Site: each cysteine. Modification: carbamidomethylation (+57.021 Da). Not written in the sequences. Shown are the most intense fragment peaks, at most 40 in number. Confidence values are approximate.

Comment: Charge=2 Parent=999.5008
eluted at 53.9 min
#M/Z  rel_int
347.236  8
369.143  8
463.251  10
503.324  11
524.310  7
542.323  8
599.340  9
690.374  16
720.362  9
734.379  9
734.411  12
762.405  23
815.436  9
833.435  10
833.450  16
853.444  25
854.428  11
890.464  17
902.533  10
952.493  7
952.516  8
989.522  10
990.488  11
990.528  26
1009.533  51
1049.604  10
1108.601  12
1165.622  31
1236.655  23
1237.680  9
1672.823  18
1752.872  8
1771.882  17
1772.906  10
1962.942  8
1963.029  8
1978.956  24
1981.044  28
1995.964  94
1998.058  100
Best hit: EEQVSDNFFNATLGVSLK - weak, 60%
Measured neutral mass: 1996.987 Da
Labelled peaks: 347.236 -> y3, 369.143 -> b3-H2O, 503.324 -> y5, 902.533 -> y9, 990.488 -> parent-H2O++, 1049.604 -> y10
Apparently also in the isolation window: LLVSEGYAGVGVYNLSTGAK, charge 2, m/z 999.53; its peaks: 463.251 -> y5, 542.323 -> b5, 599.340 -> b6, 690.374 -> y7, 762.405 -> b7, 833.435 -> b8, 853.444 -> y8, 890.464 -> b9, 952.516 -> y9, 1009.533 -> y10, 1108.601 -> y11, 1165.622 -> y12, 1236.655 -> y13, 1672.823 -> y17, 1771.882 -> y18

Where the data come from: The sample was prepared from Chryseobacterium nematophagum. The proteins were cleaved with trypsin. For these measurements the instrument was timsTOF HT.